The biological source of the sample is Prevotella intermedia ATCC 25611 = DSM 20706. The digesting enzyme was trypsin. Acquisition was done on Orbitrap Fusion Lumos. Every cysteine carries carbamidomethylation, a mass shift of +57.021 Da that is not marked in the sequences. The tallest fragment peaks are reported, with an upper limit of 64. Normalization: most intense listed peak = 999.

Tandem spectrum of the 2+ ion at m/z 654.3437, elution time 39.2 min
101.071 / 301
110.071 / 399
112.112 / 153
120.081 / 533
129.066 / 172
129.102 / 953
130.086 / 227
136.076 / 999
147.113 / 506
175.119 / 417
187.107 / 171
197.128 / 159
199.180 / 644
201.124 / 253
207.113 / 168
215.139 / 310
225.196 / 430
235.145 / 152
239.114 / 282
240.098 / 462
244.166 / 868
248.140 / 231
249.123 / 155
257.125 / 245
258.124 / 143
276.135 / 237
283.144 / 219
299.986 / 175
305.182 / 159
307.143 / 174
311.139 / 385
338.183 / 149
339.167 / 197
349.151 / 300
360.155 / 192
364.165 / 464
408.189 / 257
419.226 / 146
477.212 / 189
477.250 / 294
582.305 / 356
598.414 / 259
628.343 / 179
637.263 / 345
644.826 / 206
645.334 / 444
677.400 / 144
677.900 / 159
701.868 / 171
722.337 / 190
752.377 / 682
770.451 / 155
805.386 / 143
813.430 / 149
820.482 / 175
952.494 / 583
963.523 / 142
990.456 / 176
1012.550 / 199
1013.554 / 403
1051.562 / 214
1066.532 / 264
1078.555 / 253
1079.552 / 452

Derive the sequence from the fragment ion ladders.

The 2+ precursor ion, m/z 654.3437, has neutral mass 1306.673 Da.

Take water plus a proton (19.018) as the start and read the y series from the C-terminus:
y1 147.113: +128.095 = K
y2 307.143: +160.030 = C(+57.02)
y3 364.165: +57.022 = G
y4 477.250: +113.085 = L/I
y6 752.377: +275.127 = possibly F + Q, or K + M(+15.99) (order not shown)
y8 952.494: +200.117 = possibly L/I + S, or T + V (order not shown)
y9 1051.562: +99.068 = V
Mass difference, last y ion to MH+: 256.12 = a gap consistent with Q + Q

These singly charged ions give only part of the sequence: [256.12]V[200.117][275.127]LGCK. I and L are not distinguished.

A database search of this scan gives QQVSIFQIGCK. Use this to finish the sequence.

The gap of 256.12 is QQ, calculated 256.117.
The gap of 200.117 is SI, calculated 200.116.
The gap of 275.127 is FQ, calculated 275.127.
The whole peptide comes to 1306.670 Da, against 1306.673 measured.

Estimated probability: 0.99
Matched peaks:
mz,ion
129.10,y1-H2O
752.38,y6
952.49,y8
120.08,imm F
147.11,y1
364.17,y3
240.10,b2-NH3
645.33,precursor-H2O++
101.07,a1
477.25,y4
239.11,b2-H2O
257.13,b2
130.09,y1-NH3
1051.56,y9
339.17,b3-NH3
307.14,y2
338.18,b3-H2O
813.43,b7-H2O